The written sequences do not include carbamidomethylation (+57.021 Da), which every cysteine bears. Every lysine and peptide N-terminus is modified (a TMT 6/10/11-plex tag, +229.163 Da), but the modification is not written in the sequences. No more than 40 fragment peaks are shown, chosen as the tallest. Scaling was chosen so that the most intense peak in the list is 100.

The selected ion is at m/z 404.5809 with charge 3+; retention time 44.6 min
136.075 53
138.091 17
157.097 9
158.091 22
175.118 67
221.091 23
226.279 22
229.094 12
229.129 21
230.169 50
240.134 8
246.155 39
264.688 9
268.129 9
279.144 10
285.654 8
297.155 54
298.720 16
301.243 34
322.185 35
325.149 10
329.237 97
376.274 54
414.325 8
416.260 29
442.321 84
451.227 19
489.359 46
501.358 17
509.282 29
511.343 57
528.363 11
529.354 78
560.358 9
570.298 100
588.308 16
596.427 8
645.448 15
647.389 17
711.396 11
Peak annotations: 158.091: y1-NH3; 175.118: y1; 229.129: y2-NH3; 230.169: cleaved tag; 246.155: y2; 268.129: int. IGD[-18.0106]; 285.654: y6 2+; 301.243: a1; 325.149: int. IGD[-18.0106]G; 329.237: b1; 414.325: a2; 416.260: y4; 442.321: b2; 501.358: a3; 511.343: b3-H2O; 529.354: b3; 570.298: y6
Match: VLSIGD[-18.0106]GIAR
Probability correct: 65%
Also possible: VLS[-18.0106]IGDGIAR (prob. 20%); other (prob. 15%)
Too few site-determining ions to place the modification firmly.
Source protein: ATP synthase F(1) complex subunit alpha, mitochondrial (ATP5F1A, P25705); Location: 74-83

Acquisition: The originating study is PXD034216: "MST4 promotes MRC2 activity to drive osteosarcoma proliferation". This one is from Homo sapiens. Conditions of this sample: strain: SaOS-2; material: osteosarcoma cells; tmt mix: MST4 overexpression and empty vector control, three replicates each. The enzyme used for digestion was trypsin. The measurements used Orbitrap Fusion as the mass spectrometer and HCD for fragmentation.